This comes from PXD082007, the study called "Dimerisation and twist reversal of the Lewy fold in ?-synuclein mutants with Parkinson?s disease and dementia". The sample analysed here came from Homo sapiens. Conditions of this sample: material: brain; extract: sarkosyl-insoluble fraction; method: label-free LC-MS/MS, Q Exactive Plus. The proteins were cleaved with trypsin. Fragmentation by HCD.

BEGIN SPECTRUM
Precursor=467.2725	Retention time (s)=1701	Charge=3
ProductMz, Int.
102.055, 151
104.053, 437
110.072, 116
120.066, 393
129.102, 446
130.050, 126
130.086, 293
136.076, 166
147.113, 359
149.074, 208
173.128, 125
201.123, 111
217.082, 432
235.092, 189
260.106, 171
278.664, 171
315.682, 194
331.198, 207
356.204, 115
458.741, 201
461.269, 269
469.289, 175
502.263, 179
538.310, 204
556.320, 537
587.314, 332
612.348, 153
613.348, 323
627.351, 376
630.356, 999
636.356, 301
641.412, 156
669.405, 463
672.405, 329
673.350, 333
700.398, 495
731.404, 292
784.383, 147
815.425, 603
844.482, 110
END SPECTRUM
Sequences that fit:
1) ARQLSLTPRTEK, 0.99
Formula: C59H106N20O19
Theoretical neutral mass: 1398.7943 Da
Precursor mass error: +1.0 ppm
Bond coverage: 6 of 11
Protein: Large ribosomal subunit protein mL39 (MRPL39, Q9NYK5)
Position in protein: 53-64
Organism: Homo sapiens
Residues whose order the peaks leave open: A1-Q3, P8-E11
Fragment matches: 102.055 -> imm(E) | 129.102 -> y1-18 | 130.086 -> y1-17 | 147.113 -> y1 | 173.128 -> int LS-28 | 201.123 -> int LS | 278.664 -> b5^2 | 315.682 -> y5^2 | 356.204 -> b3 | 461.269 -> precursor-18^3 | 469.289 -> b4 | 538.310 -> b5-18 | 556.320 -> b5 | 612.348 -> y5-18 | 627.351 -> b11^2 | 630.356 -> y5 | 641.412 -> a6 | 669.405 -> b6 | 731.404 -> y6 | 844.482 -> y7